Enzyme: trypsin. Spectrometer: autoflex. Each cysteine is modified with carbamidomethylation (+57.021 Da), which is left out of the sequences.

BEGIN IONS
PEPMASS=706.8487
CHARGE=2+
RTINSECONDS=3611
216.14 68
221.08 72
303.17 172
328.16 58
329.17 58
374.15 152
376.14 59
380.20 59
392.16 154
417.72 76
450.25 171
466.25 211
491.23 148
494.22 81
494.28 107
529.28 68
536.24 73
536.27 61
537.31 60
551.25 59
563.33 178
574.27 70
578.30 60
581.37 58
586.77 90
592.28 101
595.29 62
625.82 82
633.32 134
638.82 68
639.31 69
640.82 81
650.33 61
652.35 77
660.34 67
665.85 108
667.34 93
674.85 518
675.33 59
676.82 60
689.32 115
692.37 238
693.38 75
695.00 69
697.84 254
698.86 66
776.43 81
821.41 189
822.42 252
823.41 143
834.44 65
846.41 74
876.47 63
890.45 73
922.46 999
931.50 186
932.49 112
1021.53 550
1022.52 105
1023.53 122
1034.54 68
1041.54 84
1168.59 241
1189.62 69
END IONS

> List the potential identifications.
* M[Oxidation]PFVTEELFQR 99%

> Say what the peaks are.
303.17 y(2), 328.16 b(3)-64, 374.15 b(3)-18, 392.16 b(3), 450.25 y(3), 491.23 b(4), 563.33 y(4), 574.27 b(5)-18, 592.28 b(5), 633.32 y(10)(2+), 674.85 prec-64(2+), 692.37 y(5), 697.84 prec-18(2+), 821.41 y(6), 922.46 y(7), 1021.53 y(8), 1168.59 y(9)

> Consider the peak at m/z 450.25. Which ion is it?
That peak, m/z 450.25, is y(3): the last 3 residues (FQR), charge 1+.

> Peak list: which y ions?
y2, y3, y4, y5, y6, y7, y8, y9 and y10.

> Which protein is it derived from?
Valine--tRNA ligase (VARS1, P26640), residues 1064 to 1074.

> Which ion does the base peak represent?
mz=922.46; ion=y(7); description=the last 7 residues (TEELFQR), charge 1+